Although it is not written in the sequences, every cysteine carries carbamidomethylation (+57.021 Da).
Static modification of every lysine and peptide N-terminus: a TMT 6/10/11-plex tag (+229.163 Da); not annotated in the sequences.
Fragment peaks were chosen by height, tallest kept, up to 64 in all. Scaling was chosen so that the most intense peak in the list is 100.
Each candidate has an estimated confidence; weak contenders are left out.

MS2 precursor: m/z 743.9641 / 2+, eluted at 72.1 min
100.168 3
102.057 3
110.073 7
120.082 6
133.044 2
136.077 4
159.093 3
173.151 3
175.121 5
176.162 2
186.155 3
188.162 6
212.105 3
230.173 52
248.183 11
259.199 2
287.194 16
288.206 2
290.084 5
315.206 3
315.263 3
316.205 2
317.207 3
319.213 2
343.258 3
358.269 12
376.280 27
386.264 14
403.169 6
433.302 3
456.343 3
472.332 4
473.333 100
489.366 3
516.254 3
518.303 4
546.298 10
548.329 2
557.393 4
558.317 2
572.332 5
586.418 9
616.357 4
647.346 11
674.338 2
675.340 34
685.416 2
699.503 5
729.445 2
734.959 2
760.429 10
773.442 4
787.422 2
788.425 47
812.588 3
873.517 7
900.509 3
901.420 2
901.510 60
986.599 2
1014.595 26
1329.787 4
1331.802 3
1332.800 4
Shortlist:
1. GVCELLIPK: confident
PTMs: only the fixed ones; Molecular formula: C62[13C]8H121N13[15N]2O17S; Calculated monoisotopic mass: 1485.8995 Da; Explained intensity: 78%; Cleavages seen: 8 of 8; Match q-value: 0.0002; Source protein: Myomesin 2 (Myom2, Q14BI5); Protein positions: 1181-1189; Observed mass: 1485.914 Da; Residues whose order the peaks leave open: none
Ion assignments: y1 = 376.280, y2 = 473.333, y3 = 586.418, y4 = 699.503, y5 = 812.588, b1 = 287.194, b2 = 386.264, b3 = 546.298, b4 = 675.340, b5 = 788.425, b6 = 901.510, b7 = 1014.595, a1 = 259.199, a2 = 358.269, a3 = 518.303, a4 = 647.346, a5 = 760.429, a6 = 873.517, a7 = 986.599, parent-H2O 2+ = 734.959, internal CE = 290.084, internal CEL = 403.169, internal CELL = 516.254, immonium E = 102.057, immonium C(cam) = 133.044, cleaved tag = 230.173

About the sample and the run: Digestion was done with trypsin. Acquisition: HCD on Q Exactive.